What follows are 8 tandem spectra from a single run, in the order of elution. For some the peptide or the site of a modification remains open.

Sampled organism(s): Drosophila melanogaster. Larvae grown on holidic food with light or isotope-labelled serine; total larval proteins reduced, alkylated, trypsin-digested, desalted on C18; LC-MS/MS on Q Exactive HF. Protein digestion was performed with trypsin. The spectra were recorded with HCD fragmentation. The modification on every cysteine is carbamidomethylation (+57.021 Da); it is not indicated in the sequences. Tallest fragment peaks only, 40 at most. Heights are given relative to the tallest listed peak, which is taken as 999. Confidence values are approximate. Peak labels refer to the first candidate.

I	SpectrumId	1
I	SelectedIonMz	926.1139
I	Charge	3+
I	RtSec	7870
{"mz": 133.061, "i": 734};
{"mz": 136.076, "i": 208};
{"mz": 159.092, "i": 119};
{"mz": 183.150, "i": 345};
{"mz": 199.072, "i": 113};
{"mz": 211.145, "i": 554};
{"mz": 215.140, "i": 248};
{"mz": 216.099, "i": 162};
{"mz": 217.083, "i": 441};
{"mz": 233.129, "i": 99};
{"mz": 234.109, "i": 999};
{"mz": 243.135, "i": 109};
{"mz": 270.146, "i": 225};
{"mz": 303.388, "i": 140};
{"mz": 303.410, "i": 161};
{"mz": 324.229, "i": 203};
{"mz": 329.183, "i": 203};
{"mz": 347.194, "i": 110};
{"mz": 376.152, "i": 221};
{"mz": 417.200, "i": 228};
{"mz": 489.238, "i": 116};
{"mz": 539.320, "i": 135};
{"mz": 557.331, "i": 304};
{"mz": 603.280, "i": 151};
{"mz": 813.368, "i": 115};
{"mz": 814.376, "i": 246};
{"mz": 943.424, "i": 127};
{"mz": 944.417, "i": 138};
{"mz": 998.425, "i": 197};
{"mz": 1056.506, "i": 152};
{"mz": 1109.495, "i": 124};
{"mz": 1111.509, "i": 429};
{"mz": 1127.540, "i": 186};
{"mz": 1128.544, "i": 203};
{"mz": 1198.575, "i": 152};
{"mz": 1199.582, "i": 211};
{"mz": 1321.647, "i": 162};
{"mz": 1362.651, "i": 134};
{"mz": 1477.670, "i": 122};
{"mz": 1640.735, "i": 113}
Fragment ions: 133.061 y1; 234.109 y2; 347.194 y3; 557.331 y5; 417.200 b4; 603.280 b5; 1109.495 b9; 1640.735 b14; 216.099 y2-18; 217.083 y2-17; 329.183 y3-18; 539.320 y5-18; 270.146 b3-18; 183.150 internal LP-28; 211.145 internal LP; 215.140 internal LT; 243.135 internal IE; 324.229 internal LPL; 136.076 immonium Y; 159.092 immonium W
Likeliest peptide: SSIEWYQNTPPAEHSYSELPLLTN (strong)
Elemental formula: C125H182N30O42
Share of listed intensity explained: 63%
Bond coverage: 8 of 23

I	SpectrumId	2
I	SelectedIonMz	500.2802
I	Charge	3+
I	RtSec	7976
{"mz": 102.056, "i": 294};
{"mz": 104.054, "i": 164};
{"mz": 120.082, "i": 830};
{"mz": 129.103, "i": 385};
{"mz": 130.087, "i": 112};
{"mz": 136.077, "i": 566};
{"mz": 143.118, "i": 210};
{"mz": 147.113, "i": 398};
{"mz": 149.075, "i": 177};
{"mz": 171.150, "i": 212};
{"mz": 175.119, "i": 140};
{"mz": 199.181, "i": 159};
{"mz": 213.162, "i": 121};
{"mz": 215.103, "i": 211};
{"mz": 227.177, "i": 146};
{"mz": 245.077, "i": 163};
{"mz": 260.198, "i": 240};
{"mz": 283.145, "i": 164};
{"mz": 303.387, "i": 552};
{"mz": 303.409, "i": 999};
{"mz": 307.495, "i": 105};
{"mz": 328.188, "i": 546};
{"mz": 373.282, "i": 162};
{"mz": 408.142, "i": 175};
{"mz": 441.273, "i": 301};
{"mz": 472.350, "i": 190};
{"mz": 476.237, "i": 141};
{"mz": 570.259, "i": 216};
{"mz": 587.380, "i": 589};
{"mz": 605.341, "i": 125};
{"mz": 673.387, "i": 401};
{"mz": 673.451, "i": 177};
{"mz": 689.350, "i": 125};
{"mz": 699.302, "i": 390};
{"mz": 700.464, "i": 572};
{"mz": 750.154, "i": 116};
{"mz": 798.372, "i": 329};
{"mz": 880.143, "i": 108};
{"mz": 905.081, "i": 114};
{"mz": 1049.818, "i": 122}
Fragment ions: 147.113 y1; 260.198 y2; 373.282 y3; 472.350 y4; 587.380 y5; 700.464 y6; 570.259 b4; 699.302 b5; 798.372 b6; 129.103 y1-18; 130.087 y1-17; 328.188 internal VLD; 408.142 internal YDE; 441.273 internal LDVL; 102.056 immonium E; 136.077 immonium Y
Likeliest peptide: KYYDEVLDVLLK via the M+1 peak (very strong)
Elemental formula: C71H112N14O21
Share of listed intensity explained: 49%
Bond coverage: 8 of 11
Organism: Drosophila melanogaster

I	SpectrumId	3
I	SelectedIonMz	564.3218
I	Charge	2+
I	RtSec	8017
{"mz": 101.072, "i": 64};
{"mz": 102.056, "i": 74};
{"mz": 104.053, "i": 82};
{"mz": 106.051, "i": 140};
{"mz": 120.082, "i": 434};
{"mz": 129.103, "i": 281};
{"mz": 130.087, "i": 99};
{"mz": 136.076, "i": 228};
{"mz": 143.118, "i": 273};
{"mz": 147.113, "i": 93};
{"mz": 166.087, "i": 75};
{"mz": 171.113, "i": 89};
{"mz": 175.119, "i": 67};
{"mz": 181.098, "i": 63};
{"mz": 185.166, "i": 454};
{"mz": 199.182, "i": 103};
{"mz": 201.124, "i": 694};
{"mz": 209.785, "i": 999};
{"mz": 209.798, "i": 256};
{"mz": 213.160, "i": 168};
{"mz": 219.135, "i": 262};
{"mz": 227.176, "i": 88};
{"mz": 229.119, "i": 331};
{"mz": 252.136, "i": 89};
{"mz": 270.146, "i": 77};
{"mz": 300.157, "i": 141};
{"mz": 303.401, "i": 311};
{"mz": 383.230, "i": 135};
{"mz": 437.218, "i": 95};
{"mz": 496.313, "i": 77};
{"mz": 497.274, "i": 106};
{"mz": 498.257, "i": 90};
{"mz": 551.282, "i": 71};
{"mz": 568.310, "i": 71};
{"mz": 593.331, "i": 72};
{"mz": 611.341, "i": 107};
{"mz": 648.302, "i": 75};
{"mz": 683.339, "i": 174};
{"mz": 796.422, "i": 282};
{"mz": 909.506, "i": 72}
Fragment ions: 106.051 y1; 219.135 y2; 229.119 b2; 300.157 b3; 683.339 b7; 796.422 b8; 909.506 b9; 201.124 a2; 252.136 internal PTA-18; 270.146 internal PTA; 383.230 internal PTAL; 496.313 internal PTALL
Likeliest peptide: DLANPTALLLS (very strong)
Elemental formula: C50H86N12O17
Share of listed intensity explained: 33%
Bond coverage: 6 of 10

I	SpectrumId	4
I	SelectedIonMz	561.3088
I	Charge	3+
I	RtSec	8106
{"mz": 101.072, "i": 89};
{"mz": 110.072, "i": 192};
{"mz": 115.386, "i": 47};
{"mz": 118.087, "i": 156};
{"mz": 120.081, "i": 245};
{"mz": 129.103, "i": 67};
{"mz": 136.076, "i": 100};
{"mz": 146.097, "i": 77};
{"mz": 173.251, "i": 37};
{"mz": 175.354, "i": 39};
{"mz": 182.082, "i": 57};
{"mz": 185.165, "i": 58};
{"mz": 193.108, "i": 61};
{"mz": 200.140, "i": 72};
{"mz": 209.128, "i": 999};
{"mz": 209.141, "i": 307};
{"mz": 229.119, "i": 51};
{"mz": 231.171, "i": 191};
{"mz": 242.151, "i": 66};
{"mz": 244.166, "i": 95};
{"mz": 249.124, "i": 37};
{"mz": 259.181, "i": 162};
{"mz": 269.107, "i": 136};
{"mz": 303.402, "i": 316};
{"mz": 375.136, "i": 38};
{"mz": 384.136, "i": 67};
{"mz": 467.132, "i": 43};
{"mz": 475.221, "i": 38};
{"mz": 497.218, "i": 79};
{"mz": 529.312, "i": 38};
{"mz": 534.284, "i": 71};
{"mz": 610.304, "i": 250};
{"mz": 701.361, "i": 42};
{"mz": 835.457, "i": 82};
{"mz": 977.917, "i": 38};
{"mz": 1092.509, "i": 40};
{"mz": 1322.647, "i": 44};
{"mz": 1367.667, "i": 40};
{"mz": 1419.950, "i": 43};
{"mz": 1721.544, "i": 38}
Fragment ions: 118.087 y1; 231.171 y2; 269.107 b2; 384.136 b3; 497.218 b4; 610.304 b5; 101.072 immonium Q; 110.072 immonium H
Likeliest peptide: HMDLIKEVENIQLV via the M+1 peak (strong)
Elemental formula: C74H125N19O23S
Share of listed intensity explained: 25%
Bond coverage: 6 of 13

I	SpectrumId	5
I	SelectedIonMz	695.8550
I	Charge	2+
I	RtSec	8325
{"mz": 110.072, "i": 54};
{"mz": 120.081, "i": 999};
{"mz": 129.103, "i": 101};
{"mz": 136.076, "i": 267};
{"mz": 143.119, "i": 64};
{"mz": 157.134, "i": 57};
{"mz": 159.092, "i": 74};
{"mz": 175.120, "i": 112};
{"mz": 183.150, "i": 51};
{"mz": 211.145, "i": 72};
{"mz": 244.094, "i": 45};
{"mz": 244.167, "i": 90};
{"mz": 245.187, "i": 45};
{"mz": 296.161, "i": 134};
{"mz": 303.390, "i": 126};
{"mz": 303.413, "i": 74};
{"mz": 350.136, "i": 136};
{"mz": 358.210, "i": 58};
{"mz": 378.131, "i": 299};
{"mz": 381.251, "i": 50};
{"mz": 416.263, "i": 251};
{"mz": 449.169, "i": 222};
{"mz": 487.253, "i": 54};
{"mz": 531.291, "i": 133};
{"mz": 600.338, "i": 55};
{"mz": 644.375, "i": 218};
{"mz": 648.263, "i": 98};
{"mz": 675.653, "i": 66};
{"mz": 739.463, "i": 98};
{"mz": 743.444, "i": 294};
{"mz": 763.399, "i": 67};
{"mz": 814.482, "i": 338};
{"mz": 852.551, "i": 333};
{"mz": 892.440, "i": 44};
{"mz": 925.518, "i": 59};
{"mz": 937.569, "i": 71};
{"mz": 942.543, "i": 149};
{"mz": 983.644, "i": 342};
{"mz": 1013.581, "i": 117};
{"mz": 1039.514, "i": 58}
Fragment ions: 175.120 y1; 416.263 y4; 531.291 y5; 644.375 y6; 743.444 y7; 814.482 y8; 942.543 y9; 1013.581 y10; 378.131 b3; 449.169 b4; 648.263 b6; 925.518 y9-17; 350.136 a3; 244.094 internal DAG; 120.081 immonium F
Likeliest peptide: (+27.99)-SDFAQAVIDAGLR (strong)
Elemental formula: C60H95N17O21
Share of listed intensity explained: 58%
Bond coverage: 8 of 12
Organism: Drosophila melanogaster

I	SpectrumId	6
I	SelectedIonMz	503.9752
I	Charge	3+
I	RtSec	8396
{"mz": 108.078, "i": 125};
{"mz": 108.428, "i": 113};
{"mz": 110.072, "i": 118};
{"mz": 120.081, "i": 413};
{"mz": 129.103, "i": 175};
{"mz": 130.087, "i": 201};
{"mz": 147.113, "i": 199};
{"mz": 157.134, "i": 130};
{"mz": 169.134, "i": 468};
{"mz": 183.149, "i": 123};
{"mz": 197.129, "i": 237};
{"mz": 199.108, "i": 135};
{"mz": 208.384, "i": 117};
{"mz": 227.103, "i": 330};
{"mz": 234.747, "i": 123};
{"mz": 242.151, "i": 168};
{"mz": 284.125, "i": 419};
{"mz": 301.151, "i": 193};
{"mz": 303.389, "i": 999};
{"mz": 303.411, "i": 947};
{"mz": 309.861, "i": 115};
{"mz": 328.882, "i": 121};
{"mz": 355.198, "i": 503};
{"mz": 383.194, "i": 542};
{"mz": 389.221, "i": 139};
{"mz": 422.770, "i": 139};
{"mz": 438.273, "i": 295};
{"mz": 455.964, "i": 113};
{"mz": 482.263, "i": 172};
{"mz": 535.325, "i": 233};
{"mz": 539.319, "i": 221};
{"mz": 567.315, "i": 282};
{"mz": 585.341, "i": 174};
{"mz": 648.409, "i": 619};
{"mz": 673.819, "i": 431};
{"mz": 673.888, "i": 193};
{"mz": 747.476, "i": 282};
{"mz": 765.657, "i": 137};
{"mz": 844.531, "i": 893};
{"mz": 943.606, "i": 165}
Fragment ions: 147.113 y1; 535.325 y4; 648.409 y5; 747.476 y6; 844.531 y7; 422.770 y7^2; 943.606 y8; 567.315 b6; 129.103 y1-18; 130.087 y1-17; 157.134 a2; 539.319 a6; 284.125 internal PEG; 383.194 internal PEGV; 389.221 internal LQF; 438.273 internal PVLQ; 482.263 internal PEGVV; 585.341 internal PVLQF; 120.081 immonium F
Likeliest peptide: IAPEGVVPVLQFLK (strong)
Elemental formula: C73H120N16O18
Share of listed intensity explained: 49%
Bond coverage: 6 of 13
Organism: Drosophila melanogaster

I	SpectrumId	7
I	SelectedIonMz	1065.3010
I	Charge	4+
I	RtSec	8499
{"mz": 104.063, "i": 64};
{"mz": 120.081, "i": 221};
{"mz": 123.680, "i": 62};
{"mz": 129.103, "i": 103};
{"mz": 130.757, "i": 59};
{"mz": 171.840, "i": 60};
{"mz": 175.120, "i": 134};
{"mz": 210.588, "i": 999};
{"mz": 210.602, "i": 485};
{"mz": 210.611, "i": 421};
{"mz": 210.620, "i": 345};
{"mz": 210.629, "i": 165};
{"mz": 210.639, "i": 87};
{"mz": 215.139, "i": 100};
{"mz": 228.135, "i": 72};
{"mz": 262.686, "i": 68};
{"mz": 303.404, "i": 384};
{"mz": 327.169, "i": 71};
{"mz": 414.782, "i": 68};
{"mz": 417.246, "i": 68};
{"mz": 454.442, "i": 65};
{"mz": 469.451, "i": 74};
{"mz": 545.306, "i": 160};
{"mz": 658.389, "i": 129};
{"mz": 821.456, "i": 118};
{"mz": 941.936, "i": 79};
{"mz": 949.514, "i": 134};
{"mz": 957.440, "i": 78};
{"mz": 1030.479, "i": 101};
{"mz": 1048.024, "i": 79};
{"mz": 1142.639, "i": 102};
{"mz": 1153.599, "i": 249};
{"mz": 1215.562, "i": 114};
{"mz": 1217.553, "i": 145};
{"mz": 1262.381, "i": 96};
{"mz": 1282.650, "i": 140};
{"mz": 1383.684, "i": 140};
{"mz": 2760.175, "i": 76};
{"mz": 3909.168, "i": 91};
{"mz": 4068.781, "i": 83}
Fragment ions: 175.120 y1; 417.246 y3; 545.306 y4; 658.389 y5; 821.456 y6; 949.514 y7; 1153.599 y9; 1282.650 y10; 1383.684 y11; 120.081 immonium F
Likeliest peptide: SDAKKPLAEENFSYPIQSAIIASNGQLTEGFQYIQELR via the M+2 peak (weak); or SDAKKPLAEENFSYPIQSAIIASN(+0.98)GQLTEGFQYIQELR via the M+1 peak (very weak)
The 1 Da shift has two readings: isotope or deamidation.

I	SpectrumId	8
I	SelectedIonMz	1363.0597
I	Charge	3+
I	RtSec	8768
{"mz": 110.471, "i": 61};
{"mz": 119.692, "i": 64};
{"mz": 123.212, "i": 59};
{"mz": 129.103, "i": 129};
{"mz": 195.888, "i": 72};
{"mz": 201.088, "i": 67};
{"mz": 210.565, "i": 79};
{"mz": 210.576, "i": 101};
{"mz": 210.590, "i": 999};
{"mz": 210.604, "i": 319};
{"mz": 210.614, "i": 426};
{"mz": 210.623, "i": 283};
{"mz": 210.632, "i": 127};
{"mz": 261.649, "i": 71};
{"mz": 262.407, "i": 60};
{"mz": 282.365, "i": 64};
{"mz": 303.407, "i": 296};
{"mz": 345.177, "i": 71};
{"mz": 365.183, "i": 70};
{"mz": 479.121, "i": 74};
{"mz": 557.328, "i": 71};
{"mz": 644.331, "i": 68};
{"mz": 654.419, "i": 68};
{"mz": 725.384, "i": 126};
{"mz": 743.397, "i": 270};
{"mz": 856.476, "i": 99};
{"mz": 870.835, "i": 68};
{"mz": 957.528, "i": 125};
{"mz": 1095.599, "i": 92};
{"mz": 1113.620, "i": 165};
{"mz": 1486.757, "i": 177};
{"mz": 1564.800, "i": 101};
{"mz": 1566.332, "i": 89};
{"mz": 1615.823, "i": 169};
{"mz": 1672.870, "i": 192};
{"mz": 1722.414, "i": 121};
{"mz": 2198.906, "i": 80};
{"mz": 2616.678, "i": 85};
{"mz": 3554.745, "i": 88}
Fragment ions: 1486.757 y25^2; 1564.800 y27^2; 201.088 b2; 644.331 b6; 743.397 b7; 856.476 b8; 957.528 b9; 1113.620 b11; 725.384 b7-18; 1095.599 b11-18; 345.177 internal TDK
Likeliest peptide: EAVTDKVLTGVPTLEDLGVTLTTMEQQVPWELRPYR via the M+2 peak (weak)